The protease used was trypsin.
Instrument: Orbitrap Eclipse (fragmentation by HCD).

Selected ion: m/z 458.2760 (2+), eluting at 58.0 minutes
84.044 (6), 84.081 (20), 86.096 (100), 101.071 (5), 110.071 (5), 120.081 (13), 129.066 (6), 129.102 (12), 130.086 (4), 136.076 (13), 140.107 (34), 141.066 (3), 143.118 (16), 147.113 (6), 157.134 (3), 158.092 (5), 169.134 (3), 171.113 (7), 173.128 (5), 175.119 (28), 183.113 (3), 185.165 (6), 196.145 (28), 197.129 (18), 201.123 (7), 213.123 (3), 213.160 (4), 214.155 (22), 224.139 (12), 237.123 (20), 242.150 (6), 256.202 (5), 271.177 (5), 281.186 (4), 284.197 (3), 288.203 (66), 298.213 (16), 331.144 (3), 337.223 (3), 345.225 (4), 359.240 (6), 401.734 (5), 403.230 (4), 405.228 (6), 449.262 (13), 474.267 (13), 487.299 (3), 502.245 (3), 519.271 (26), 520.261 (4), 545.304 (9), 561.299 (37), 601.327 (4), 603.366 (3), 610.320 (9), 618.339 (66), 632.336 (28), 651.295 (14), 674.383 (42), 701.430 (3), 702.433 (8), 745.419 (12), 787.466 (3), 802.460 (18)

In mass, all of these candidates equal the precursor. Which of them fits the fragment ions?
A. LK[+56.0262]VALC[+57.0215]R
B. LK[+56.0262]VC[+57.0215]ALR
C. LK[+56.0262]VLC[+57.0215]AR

Option: B; peptide: LK[+56.0262]VC[+57.0215]ALR. Ion types: b and y; matched: 6 for A, 8 for B and 6 for C.

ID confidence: 90%
Fragment ions: Imm-L/I = 86.096 | y1-NH3 = 158.092 | y1 = 175.119 | int. K[+56.0262]V-CO = 256.202 | y2-NH3 = 271.177 | b2-NH3 = 281.186 | int. K[+56.0262]V = 284.197 | y2 = 288.203 | b2 = 298.213 | int. VC[+57.0215]A = 331.144 | y3 = 359.240 | y6^2 = 401.734 | y4-NH3 = 502.245 | y4 = 519.271 | y5 = 618.339 | y6 = 802.460